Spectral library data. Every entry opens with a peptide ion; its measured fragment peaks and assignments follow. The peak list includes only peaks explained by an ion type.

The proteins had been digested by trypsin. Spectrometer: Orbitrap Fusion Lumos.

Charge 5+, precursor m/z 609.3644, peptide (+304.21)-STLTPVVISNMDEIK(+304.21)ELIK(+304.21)
1002.614 11.8% (b7); 964.552 11.4% (y11²⁺)
903.546 21.6% (b6); 806.530 16.1% (y4)
798.495 7.8% (y8²⁺); 790.461 8.2% (int. DEIK(+304.21))
788.519 7.4% (y4-H2O); 707.425 79.2% (b4)
689.415 27.9% (b4-H2O); 677.488 16.2% (y3)
676.458 9.6% (y6²⁺); 675.435 23.0% (int. EIK(+304.21))
619.919 40.2% (y5²⁺); 606.378 68.2% (b3)
578.383 10.7% (a3); 564.403 92.2% (y2)
562.351 29.5% (int. K(+304.21)E); 493.294 40.2% (b2)
475.283 12.2% (b2-H2O); 451.320 100.0% (y1)
409.280 10.3% (int. PVVI); 392.246 8.8% (b1)
305.214 20.3% (tag ion); 296.196 23.1% (int. PVV)
197.128 21.7% (int. PV); 169.133 14.3% (int. PV-CO)
Match probability: 99%

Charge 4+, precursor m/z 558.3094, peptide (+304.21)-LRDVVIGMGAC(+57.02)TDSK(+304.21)
1245.731 3.4% (b9); 1057.673 5.9% (b7)
887.563 4.2% (b5); 870.538 3.6% (b5-NH3)
754.425 14.0% (y4); 658.887 39.5% (b10²⁺)
653.379 20.3% (y3); 623.368 100.0% (b9²⁺)
594.857 24.7% (b8²⁺); 538.352 42.7% (y2)
529.337 52.7% (b7²⁺); 500.828 8.0% (b6²⁺)
451.320 31.8% (y1); 444.285 9.1% (b5²⁺)
418.300 3.7% (b1); 345.217 5.7% (b3²⁺)
305.214 4.8% (tag ion); 217.082 2.9% (int. TD)
Match probability: 99%

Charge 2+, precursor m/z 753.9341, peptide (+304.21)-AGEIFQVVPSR
1148.663 33.8% (b8); 1131.615 81.9% (y10)
1049.595 59.8% (b7); 950.525 85.7% (b6)
945.550 52.3% (y8); 832.469 26.3% (y7)
822.467 51.6% (b5); 675.398 100.0% (b4)
562.312 89.1% (b3); 458.273 29.1% (y4)
376.252 57.7% (b1); 359.203 87.6% (y3)
342.177 69.0% (y3-NH3); 305.214 48.5% (tag ion)
Match probability: 99%

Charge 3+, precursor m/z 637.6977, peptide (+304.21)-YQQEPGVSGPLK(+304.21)
1007.511 20.2% (b6); 853.437 100.0% (b4)
805.509 51.3% (y5); 724.394 38.5% (b3)
718.478 35.0% (y4); 661.457 47.8% (y3)
596.336 48.6% (b2); 564.404 32.2% (y2)
529.831 12.8% (y8²⁺); 468.278 46.4% (b1)
451.320 96.3% (y1); 331.232 30.7% (y3²⁺)
305.214 18.1% (tag ion); 254.150 15.4% (int. PGV)
Match probability: 99%